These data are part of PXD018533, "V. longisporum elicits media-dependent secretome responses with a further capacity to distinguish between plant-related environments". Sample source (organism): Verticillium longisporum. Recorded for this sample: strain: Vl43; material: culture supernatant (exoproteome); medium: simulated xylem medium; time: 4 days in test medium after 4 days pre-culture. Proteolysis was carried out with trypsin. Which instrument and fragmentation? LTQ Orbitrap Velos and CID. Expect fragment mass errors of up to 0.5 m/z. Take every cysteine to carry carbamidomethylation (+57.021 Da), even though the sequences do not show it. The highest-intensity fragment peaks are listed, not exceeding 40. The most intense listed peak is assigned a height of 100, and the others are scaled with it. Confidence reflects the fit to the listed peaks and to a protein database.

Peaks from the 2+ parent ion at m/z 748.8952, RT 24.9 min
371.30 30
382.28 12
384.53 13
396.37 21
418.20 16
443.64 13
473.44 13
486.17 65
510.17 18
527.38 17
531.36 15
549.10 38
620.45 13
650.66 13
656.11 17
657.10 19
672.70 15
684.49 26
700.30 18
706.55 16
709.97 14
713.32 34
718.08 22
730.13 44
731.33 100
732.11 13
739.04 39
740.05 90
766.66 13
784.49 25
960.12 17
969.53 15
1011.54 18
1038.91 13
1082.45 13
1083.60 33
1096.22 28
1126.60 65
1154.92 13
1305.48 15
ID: IAGTAGGGQANIDPVR
Estimated confidence: 0.99
Runners-up: n/a
Mods: none
Formula: C62H105N21O22
Theoretical neutral mass: 1495.7743 Da
Matched intensity: 40%
Measured neutral mass: 1495.776 Da
Order not shown by the fragments: I1-A2, G3-A5, G8-Q9, A10-I12, P14-R16
Ions assigned: y3 at 371.30 | b5-H2O at 396.37 | y4 at 486.17 | y14^2+ at 657.10 | b9 or y6 at 713.32 | precursor-H2O^2+ at 740.05 | y7 at 784.49 | y9 at 969.53 | b12 at 1011.54 | y11 at 1083.60 | b13 at 1126.60